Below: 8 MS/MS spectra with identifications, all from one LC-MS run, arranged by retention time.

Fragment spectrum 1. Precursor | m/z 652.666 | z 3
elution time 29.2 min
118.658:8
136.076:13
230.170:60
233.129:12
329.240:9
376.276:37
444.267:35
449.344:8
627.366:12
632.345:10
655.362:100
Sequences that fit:
* [TMT6plex]-VDPNPYYENC[Carbamidomethyl]VK[TMT6plex] (good, 90%)
Theoretical neutral mass: 1954.9864 Da
Share of listed intensity explained: 87%
Protein match: Mucin-5B (muc2.1, A0AC58IXE6)
Identified fragments: imm. Y = 136.076, whole tag = 230.170, b1 = 329.240, y1 = 376.276, b2 = 444.267, a4 = 627.366, b4 = 655.362

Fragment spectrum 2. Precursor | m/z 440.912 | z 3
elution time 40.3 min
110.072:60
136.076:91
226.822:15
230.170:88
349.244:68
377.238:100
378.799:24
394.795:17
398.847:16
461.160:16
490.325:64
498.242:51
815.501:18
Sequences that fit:
* [TMT6plex]-FIYGLGEHR (good, 90%)
Theoretical neutral mass: 1319.7189 Da
Share of listed intensity explained: 83%
Protein match: Lysosomal alpha-glucosidase isoform X1 (gaa2, A0A8M3AXU8)
Identified fragments: imm. H = 110.072, imm. Y = 136.076, whole tag = 230.170, a1 = 349.244, b1 = 377.238, b2 = 490.325, y4 = 498.242

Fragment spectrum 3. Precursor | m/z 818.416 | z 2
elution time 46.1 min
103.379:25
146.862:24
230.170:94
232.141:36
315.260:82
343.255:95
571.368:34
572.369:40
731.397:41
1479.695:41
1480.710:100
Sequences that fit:
* [TMT6plex]-LVEC[Carbamidomethyl]VPNFSEGR (good, 90%)
Theoretical neutral mass: 1634.8289 Da
Share of listed intensity explained: 62%
Protein match: Formimidoyltransferase-cyclodeaminase (ftcd, A0A8M1PIL2)
Identified fragments: whole tag = 230.170, y2 = 232.141, a1 = 315.260, b1 = 343.255, b3 = 571.368, b4 = 731.397

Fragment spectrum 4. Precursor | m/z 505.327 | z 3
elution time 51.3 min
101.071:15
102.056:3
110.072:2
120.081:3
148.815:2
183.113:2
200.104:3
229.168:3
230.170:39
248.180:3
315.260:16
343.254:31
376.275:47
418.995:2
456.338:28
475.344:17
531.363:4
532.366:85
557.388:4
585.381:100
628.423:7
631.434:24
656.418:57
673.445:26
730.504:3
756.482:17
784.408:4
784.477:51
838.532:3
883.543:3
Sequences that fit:
* [TMT6plex]-ILEAQVVGVK[TMT6plex] (firm, 99%)
Theoretical neutral mass: 1512.9645 Da
Share of listed intensity explained: 91%
Protein match: Medium-chain acyl-CoA ligase ACSF2, mitochondrial (acsf2, Q0P4F7)
Identified fragments: imm. Q = 101.071, imm. E = 102.056, internal AQ = 200.104, whole tag = 230.170, a1 = 315.260, b1 = 343.254, y1 = 376.275, b2 = 456.338, y2 = 475.344, y3 = 532.366, a3 = 557.388, b3 = 585.381, a4 = 628.423, y4 = 631.434, b4 = 656.418, y5 = 730.504, a5 = 756.482, b5 = 784.477, b6 = 883.543

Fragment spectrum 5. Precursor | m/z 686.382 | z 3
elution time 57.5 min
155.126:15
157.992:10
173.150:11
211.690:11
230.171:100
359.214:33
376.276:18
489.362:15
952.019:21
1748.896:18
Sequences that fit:
* [TMT6plex]-EMANMK[TMT6plex]EEFLK[TMT6plex] (good, 90%)
Theoretical neutral mass: 2056.1306 Da
Share of listed intensity explained: 66%
Identified fragments: whole tag = 230.171, b1 = 359.214, y1 = 376.276, y2 = 489.362

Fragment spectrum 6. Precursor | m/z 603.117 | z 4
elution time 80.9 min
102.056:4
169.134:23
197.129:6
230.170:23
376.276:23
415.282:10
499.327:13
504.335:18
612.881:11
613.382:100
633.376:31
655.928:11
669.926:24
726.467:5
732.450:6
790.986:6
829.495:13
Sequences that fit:
* [TMT6plex]-EIK[TMT6plex]PALDLLEPVEQK[TMT6plex] (firm, 99%)
Theoretical neutral mass: 2408.4499 Da
Share of listed intensity explained: 93%
Protein match: Rab GDP dissociation inhibitor (gdi2, Q7ZVL9)
Identified fragments: imm. E = 102.056, internal PV-28 = 169.134, internal PV = 197.129, whole tag = 230.170, y1 = 376.276, b3^2 = 415.282, b5^2 = 499.327, y2 = 504.335, b7^2 = 613.382, y3 = 633.376, b8^2 = 669.926, b9^2 = 726.467, y4 = 732.450, b10^2 = 790.986, y5 = 829.495

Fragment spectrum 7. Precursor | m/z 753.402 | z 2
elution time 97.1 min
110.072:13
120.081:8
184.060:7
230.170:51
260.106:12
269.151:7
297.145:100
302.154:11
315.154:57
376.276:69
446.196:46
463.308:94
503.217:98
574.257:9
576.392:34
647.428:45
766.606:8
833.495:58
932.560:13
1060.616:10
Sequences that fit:
* [Acetyl]-SFPAEGVESAIK[TMT6plex] (good, 85%)
Theoretical neutral mass: 1504.7976 Da
Share of listed intensity explained: 26%
Protein match: Cyclin-G-associated kinase isoform X1 (gak, A0ACD6B7L2)
Identified fragments: imm. F = 120.081, whole tag = 230.170, y1 = 376.276, b5 = 574.257, y4 = 647.428, y7 = 932.560

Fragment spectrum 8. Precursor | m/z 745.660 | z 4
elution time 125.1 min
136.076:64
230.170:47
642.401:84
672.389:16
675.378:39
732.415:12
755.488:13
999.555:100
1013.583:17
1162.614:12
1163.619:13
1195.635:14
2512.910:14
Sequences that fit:
* [TMT6plex]-LLADLEDYLNQLWEDK[TMT6plex]EGK[TMT6plex] (good, 90%)
Theoretical neutral mass: 2978.6209 Da
Share of listed intensity explained: 84%
Protein match: Eukaryotic translation initiation factor 3 subunit C (eif3c, Q6PFQ2)
Identified fragments: imm. Y = 136.076, whole tag = 230.170, b4 = 642.401, y7^2 = 675.378, b5 = 755.488, b7 = 999.555, b8 = 1162.614, b8 M+1 = 1163.619

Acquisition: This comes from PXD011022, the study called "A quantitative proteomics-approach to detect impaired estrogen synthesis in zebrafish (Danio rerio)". Material from Danio rerio was analysed. Zebrafish were exposed for 21 days to the aromatase inhibitor fadrozole at 0, 0.1, 1 and 10 µg/L in a fish short-term reproduction assay to link aromatase inhibition with reproductive effects. Liver and gonad proteomes of each sex were quantified by TMT-6plex, with the dose groups and replicates pooled into one multiplexed run per tissue. Sample details: material: liver; time: 21 days exposure. Protease for the digest: trypsin. Instrument | Q Exactive.